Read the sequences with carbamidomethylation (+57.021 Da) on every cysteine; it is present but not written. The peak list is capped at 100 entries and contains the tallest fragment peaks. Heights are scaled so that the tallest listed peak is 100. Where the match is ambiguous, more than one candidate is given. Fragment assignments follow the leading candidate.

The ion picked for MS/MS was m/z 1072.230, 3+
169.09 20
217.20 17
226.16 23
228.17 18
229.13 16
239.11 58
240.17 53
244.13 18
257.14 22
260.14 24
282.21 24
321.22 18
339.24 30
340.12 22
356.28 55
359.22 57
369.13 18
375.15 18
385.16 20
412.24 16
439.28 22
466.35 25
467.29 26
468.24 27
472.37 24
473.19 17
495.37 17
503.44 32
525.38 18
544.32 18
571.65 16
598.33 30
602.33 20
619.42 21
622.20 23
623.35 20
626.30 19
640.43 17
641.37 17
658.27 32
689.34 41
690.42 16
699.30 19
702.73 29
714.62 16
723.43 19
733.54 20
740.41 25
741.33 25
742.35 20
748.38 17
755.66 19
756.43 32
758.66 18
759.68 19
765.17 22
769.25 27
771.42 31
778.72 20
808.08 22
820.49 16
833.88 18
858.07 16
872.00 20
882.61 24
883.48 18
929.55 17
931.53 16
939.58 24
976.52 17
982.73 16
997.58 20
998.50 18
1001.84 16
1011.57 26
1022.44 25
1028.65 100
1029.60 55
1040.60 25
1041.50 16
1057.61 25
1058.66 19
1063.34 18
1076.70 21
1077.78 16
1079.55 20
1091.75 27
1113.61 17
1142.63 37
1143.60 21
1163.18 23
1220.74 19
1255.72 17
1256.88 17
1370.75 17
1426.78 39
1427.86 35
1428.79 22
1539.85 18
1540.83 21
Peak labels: 260.14 -> y2 | 503.44 -> y4 | 602.33 -> y5 | 689.34 -> y6 | 931.53 -> y8 | 466.35 -> y8(2+) | 1028.65 -> y9 | 1142.63 -> y10 | 1255.72 -> y11 | 1426.78 -> y13 | 1539.85 -> y14 | 1079.55 -> y19(2+) | 257.14 -> b2 | 356.28 -> b3 | 1057.61 -> b10 | 765.17 -> b14(2+) | 1011.57 -> y9-NH3 | 239.11 -> b2-H2O | 339.24 -> b3-NH3 | 467.29 -> b4-H2O | 468.24 -> b4-NH3 | 740.41 -> b7-H2O | 690.42 -> y6 isotope | 1029.60 -> y9 isotope | 1058.66 -> b10 isotope | 1143.60 -> y10 isotope | 1256.88 -> y11 isotope | 1427.86 -> y13 isotope | 1540.83 -> y14 isotope
Potential peptides:
* QKVEGSEPTTPFNLFIGNLNPNKSVNELK [near certain]
Mods: none; Chemical formula: C143H228N38O46; Explained intensity: 37%; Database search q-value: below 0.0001; Source protein: Nucleolin (Ncl, P09405); Position in protein: 298-326; Taxon: Mus musculus; Order not shown by the fragments: Q1-K2, E4-T10, P11-L14, G17-N18, N22-K23, N26-E27, L28-K29

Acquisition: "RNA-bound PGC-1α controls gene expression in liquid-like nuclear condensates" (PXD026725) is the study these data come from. The sample was sourced from Mus musculus. The enzyme used for digestion was trypsin. Fragment tolerance: 0.5 m/z.